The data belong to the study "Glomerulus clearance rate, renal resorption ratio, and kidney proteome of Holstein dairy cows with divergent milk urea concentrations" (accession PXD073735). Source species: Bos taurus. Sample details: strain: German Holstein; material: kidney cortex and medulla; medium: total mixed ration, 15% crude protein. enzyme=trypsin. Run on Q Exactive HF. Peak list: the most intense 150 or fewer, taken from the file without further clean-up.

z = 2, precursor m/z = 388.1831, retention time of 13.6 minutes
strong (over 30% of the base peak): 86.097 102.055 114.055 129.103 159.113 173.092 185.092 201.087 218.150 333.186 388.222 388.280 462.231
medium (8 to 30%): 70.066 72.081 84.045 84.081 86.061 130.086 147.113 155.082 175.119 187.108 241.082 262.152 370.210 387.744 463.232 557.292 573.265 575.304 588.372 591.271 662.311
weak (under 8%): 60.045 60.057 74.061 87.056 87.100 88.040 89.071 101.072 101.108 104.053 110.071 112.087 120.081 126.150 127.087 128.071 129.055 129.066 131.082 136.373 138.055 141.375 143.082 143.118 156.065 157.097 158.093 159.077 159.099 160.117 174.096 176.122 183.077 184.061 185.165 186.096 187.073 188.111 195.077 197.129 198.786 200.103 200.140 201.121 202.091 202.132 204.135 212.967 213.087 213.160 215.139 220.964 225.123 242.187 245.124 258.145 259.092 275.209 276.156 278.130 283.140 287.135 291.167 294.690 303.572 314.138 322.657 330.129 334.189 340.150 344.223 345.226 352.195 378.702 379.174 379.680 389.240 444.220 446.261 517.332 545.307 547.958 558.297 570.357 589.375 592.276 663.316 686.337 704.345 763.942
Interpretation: [+42.0106]-AAEEASR - very strong, 99%
Modifications: acetylation on the N-terminus | Error: +1.1 ppm | Explained intensity: 32% | Backbone bonds with an ion: 6 of 6 | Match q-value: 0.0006 | Protein match: Dolichol-phosphate mannosyltransferase subunit 1 (DPM1, Q1JQ93) | Position in protein: 2-8 | Species: Bos taurus
Fragment assignments: 462.231 (y(4)) | 333.186 (y(3)) | 102.055 (Imm-E) | 185.092 (b(2)) | 114.055 (b(1)) | 591.271 (y(5)) | 175.119 (y(1)) | 86.061 (a(1)) | 262.152 (y(2)) | 662.311 (y(6)) | 573.265 (y(5)-H2O) | 463.232 (y(4) M+1) | 84.045 (Imm-E-H2O) | 444.220 (y(4)-H2O) | 158.093 (y(1)-NH3) | 314.138 (b(3)) | 60.045 (Imm-S) | 330.129 (int. AEE) | 592.276 (y(5) M+1) | 176.122 (y(1) M+1) | 157.097 (a(2)) | 112.087 (Imm-R-NH3) | 287.135 (y(5)-H2O++) | 245.124 (y(2)-NH3) | 379.174 (prec-H2O++) | 334.189 (y(3) M+1) | 322.657 (y(6)-H2O++) | 186.096 (b(2) M+1) | 663.316 (y(6) M+1)